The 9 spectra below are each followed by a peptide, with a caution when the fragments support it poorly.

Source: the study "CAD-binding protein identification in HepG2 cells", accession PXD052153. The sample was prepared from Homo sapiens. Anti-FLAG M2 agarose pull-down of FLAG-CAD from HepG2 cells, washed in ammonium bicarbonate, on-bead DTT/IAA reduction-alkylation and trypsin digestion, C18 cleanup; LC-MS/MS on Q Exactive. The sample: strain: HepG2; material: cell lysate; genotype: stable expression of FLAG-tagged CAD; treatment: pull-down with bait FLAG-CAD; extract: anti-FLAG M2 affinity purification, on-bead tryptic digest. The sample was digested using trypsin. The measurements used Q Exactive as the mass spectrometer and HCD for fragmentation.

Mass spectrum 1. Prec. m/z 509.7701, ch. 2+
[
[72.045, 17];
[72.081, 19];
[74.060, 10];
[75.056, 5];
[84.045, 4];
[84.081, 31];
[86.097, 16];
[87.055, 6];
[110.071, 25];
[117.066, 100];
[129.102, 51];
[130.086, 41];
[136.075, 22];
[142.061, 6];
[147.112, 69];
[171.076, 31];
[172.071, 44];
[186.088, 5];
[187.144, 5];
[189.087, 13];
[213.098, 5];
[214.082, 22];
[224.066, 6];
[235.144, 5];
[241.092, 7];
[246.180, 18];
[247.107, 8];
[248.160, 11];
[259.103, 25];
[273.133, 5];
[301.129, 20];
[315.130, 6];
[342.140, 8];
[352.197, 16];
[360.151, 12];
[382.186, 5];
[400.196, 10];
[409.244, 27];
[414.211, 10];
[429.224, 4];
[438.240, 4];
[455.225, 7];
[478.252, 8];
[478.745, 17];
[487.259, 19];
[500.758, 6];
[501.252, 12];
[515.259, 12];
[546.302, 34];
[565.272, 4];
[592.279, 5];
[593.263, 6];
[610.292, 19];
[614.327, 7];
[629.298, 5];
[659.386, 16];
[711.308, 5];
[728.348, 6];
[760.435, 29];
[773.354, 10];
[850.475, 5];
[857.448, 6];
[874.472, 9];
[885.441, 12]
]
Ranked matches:
1. [+57.0215]-SNTLHYVK | 0.90
Intensity explained: 72%
Bond coverage: 7 of 7
Identified fragments:
y1 147.112
y2 246.180
y3 409.244
y4 546.302
y5 659.386
y6 760.435
y7 874.472
b2 259.103
b3 360.151
b5 610.292
b6 773.354
y1-18 129.102
y1-17 130.086
y7-17 857.448
y7-17^2 429.224
b2-18 241.092
b3-18 342.140
b4-18 455.225
b5-18 592.279
b5-17 593.263
a1 117.066
p-18^2 500.758
p-17^2 501.252
int(HY-28) 273.133
int(HY) 301.129
int(TLH) 352.197
int(HYV) 400.196
int(LHY) 414.211
int(TLHY) 515.259
Imm-V 72.081
Imm-T 74.060
Imm-K-17 84.081
Imm-L/I 86.097
Imm-N 87.055
Imm-H 110.071
Imm-Y 136.075

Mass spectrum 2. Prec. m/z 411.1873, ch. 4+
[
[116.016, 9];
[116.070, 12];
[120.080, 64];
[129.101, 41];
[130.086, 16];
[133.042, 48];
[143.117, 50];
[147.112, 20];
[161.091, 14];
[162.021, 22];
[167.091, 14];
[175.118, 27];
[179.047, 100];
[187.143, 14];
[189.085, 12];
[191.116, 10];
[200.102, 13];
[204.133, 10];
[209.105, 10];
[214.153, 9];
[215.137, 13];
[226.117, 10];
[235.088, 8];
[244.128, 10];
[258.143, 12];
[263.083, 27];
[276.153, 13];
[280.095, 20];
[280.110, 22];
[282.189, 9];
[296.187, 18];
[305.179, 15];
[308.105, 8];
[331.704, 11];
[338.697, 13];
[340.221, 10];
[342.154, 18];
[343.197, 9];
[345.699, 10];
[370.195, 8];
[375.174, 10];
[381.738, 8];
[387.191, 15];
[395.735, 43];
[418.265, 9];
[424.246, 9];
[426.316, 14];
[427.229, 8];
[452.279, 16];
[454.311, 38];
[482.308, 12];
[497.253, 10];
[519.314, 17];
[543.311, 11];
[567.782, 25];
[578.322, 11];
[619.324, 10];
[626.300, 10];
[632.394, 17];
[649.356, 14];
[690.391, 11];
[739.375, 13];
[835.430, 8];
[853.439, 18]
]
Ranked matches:
1. C[+57.0215]FASDHAPHTLEEK | 0.85
Intensity explained: 27%
Bond coverage: 5 of 13
Identified fragments:
y1 147.112
y2 276.153
y5 619.324
y7 853.439
y7^2 427.229
b2 308.105
y1-18 129.101
y1-17 130.086
y2-18 258.143
y3-18 387.191
y7-18 835.430
a1 133.042
a2 280.110
Imm-F 120.080

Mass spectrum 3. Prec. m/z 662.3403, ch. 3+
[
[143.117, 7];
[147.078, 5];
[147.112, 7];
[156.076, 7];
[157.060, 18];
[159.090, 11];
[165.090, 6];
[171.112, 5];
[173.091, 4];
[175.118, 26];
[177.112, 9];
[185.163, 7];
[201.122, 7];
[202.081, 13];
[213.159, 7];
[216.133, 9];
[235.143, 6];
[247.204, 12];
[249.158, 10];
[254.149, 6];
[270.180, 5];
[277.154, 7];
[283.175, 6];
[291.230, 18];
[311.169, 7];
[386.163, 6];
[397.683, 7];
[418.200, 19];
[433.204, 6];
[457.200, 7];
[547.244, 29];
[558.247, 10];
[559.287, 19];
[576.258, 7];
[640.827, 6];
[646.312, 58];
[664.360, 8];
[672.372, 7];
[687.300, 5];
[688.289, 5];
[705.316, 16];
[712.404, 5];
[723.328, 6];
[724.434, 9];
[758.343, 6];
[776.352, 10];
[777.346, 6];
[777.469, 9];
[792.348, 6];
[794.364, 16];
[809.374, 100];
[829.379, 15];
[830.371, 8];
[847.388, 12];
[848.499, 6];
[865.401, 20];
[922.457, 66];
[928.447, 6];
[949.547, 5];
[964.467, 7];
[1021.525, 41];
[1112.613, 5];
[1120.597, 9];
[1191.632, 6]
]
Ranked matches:
1. [+57.0215]-GSTTATFAAVVLYVENER | 0.25
Identified fragments:
y1 175.118
y3 418.200
y4 547.244
y5 646.312
y6 809.374
y7 922.457
y8 1021.525
y9 1120.597
y10 1191.632
b2 202.081
b6 576.258
b7 723.328
b8 794.364
b9 865.401
b10 964.467
y6-17 792.348
b4-18 386.163
b5-18 457.200
b6-18 558.247
b7-18 705.316
b8-18 776.352
b9-18 847.388
int(AV-28) 143.117
int(AV) 171.112
int(TA) 173.091
int(VL-28) 185.163
int(VL) 213.159
int(LY-28) 249.158
int(AVV) 270.180
int(LY) 277.154

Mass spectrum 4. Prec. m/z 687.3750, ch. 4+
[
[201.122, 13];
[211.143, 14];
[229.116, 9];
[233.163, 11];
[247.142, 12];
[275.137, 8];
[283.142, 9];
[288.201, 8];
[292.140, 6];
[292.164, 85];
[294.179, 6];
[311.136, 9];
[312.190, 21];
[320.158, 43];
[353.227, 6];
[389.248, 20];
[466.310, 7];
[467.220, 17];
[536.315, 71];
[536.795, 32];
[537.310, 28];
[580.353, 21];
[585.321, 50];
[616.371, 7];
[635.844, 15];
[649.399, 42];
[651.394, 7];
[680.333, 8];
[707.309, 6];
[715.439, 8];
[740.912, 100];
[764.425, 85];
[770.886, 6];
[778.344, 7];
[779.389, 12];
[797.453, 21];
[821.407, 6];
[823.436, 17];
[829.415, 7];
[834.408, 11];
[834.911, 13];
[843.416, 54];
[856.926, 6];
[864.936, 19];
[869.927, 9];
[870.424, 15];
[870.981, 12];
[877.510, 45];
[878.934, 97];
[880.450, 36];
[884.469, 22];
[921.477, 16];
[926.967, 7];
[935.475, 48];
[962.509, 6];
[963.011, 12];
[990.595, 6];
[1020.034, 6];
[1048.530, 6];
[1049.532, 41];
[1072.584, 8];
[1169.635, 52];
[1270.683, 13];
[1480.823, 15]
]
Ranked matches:
1. RPVINAGDGVGEH[+57.0215]PTQALLDIFTIR | 0.50
2. RPVINAGDGVGE[+57.0215]HPTQALLDIFTIR | 0.20
Identified fragments (best match):
y2 288.201
y3 389.248
y4 536.315
y5 649.399
y6 764.425
y7 877.510
y8 990.595
y15^2 884.469
y17^2 962.509
y18^2 1020.034
y19^2 1048.530
b3 353.227
b4 466.310
b5 580.353
b6 651.394
b8 823.436
b9 880.450
b13^2 680.333
b15^2 779.389
b16^2 843.416
b17^2 878.934
b18^2 935.475
b20^2 1049.532
b16-18^2 834.408
b16-17^2 834.911
b17-18^2 869.927
b17-17^2 870.424
b18-17^2 926.967
int(LD-28) 201.122
int(LD) 229.116
int(H[+57.0215]P) 292.140
y17^2+i 963.011

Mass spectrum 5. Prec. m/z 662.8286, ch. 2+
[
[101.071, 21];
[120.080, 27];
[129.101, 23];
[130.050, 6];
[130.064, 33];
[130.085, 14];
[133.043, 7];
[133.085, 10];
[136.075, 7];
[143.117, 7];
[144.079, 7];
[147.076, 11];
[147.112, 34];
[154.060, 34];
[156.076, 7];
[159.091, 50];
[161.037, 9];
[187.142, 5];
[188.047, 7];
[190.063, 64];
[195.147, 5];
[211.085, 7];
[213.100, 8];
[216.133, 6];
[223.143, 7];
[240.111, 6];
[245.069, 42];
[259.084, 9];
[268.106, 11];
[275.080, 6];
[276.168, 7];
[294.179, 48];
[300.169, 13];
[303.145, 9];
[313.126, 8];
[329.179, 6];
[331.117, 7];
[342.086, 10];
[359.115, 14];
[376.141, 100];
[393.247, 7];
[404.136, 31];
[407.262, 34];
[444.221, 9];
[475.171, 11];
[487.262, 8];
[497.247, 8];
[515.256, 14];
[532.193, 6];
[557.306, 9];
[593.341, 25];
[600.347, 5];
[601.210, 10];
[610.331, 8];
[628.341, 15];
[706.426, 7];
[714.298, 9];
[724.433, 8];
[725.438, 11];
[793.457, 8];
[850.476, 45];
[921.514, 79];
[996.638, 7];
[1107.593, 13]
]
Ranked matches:
1. [+57.0215]-C[+57.0215]WAGSLWLFK | 0.75
Identified fragments:
y1 147.112
y2 294.179
y3 407.262
y4 593.341
y5 706.426
y6 793.457
y7 850.476
y8 921.514
y9 1107.593
b2 404.136
b3 475.171
b4 532.193
y1-18 129.101
y1-17 130.085
y2-18 276.168
b5-18 601.210
b6-18 714.298
a1 190.063
a2 376.141
int(LW) 300.169
int(AGSL) 329.179
int(GSLW) 444.221
Imm-F 120.080
Imm-C(cam) 133.043
Imm-W 159.091

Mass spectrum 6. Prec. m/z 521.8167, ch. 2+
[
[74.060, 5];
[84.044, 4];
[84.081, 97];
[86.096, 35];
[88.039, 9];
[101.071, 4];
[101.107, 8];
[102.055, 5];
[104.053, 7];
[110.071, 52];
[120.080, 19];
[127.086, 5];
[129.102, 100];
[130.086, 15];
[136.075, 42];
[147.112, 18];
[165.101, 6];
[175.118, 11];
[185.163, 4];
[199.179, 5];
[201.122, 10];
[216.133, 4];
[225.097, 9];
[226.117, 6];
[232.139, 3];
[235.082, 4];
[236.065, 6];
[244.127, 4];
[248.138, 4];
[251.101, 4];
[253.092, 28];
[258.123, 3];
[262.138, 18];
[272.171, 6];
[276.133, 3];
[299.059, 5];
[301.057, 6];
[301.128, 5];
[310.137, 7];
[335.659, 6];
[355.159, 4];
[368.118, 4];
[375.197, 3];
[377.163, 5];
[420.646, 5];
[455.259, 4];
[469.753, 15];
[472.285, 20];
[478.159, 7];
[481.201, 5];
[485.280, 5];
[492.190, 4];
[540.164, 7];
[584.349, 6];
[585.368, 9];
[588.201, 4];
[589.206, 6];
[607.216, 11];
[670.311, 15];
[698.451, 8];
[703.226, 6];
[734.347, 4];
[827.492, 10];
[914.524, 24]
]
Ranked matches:
1. KSELLPTVR | 0.95
Intensity explained: 31%
Bond coverage: 6 of 8
Identified fragments:
y1 175.118
y4 472.285
y5 585.368
y6 698.451
y7 827.492
y8 914.524
b2 216.133
y4-17 455.259
a1 101.107
Imm-T 74.060
Imm-E-18 84.044
Imm-K-17 84.081
Imm-L/I 86.096
Imm-E 102.055

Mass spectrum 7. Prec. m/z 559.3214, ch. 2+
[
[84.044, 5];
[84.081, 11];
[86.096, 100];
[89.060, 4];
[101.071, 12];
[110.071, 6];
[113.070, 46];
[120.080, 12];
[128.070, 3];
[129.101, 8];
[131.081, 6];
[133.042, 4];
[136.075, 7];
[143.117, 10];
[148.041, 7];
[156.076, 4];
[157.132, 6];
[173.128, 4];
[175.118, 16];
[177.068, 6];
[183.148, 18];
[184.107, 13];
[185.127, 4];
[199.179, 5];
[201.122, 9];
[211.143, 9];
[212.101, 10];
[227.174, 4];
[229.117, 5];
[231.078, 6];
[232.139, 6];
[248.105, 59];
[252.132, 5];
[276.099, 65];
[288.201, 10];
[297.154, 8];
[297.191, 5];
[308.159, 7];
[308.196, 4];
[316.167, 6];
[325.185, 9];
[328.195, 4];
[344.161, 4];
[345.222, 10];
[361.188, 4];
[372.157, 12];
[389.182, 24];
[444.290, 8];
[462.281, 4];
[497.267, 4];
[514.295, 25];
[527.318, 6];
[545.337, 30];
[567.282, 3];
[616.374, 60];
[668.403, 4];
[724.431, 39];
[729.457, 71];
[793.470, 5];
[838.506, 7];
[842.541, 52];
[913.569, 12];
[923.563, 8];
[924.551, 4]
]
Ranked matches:
1. [+57.0215]-M[+15.9949]ALLATVLGR | 0.90
Intensity explained: 62%
Bond coverage: 9 of 9
Identified fragments:
y1 175.118
y2 232.139
y3 345.222
y4 444.290
y5 545.337
y6 616.374
y7 729.457
y8 842.541
y9 913.569
b2 276.099
b3 389.182
y3-17 328.195
b2-64 212.101
b3-64 325.185
a1 177.068
a2 248.105
a3 361.188
p-64^2 527.318
int(AL-28) 157.132
int(TV-28) 173.128
int(AL) 185.127
int(LL-28) 199.179
int(TV) 201.122
int(LL) 227.174
Imm-L/I 86.096

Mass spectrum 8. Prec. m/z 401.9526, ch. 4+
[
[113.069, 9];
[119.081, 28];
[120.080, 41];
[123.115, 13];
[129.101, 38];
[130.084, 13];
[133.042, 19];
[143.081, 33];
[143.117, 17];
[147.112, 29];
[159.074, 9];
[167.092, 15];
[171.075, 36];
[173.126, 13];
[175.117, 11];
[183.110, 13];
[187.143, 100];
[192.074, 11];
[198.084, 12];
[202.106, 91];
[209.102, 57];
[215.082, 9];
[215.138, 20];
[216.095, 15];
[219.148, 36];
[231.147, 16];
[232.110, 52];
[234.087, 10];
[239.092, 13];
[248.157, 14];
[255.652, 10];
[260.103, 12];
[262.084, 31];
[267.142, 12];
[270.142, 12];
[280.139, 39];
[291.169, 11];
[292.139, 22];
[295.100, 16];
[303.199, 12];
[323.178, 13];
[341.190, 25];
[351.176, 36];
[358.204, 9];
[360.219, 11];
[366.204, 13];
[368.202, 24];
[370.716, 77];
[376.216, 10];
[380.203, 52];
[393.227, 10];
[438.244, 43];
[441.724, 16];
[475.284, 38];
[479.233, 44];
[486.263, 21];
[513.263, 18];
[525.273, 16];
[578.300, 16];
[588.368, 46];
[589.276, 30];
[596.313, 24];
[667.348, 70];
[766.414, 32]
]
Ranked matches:
1. AHAAQVTC[+57.0215]VAASPH[+57.0215]K | 0.90
Intensity explained: 31%
Bond coverage: 12 of 14
Identified fragments:
y1 147.112
y2 341.190
y3 438.244
y4 525.273
y5 596.313
y6 667.348
y7 766.414
b2 209.102
b3 280.139
b4 351.176
b5 479.233
b6 578.300
y1-18 129.101
y1-17 130.084
y2-18 323.178
Imm-C(cam) 133.042

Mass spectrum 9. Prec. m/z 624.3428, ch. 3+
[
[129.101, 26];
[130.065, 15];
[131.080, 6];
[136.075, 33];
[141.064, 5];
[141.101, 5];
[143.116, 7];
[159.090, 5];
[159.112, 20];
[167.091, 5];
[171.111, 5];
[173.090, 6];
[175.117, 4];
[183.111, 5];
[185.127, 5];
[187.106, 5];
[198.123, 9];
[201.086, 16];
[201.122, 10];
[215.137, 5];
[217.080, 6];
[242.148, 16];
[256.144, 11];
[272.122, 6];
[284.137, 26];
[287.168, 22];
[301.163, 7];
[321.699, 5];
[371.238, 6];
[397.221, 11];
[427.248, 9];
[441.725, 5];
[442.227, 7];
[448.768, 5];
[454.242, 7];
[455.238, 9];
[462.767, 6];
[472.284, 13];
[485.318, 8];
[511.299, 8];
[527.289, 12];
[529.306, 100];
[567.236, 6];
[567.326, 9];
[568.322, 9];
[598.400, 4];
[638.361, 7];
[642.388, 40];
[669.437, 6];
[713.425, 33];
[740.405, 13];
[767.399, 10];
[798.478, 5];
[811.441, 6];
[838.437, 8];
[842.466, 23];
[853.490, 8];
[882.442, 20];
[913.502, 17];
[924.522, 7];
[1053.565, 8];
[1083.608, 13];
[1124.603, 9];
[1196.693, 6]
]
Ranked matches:
1. KEMEKGLGATTHPTAAVK with an M+2 precursor | 0.25
Identified fragments:
y3^2 159.112
y11 1053.565
y11^2 527.289
y1-18 129.101
y5-17 472.284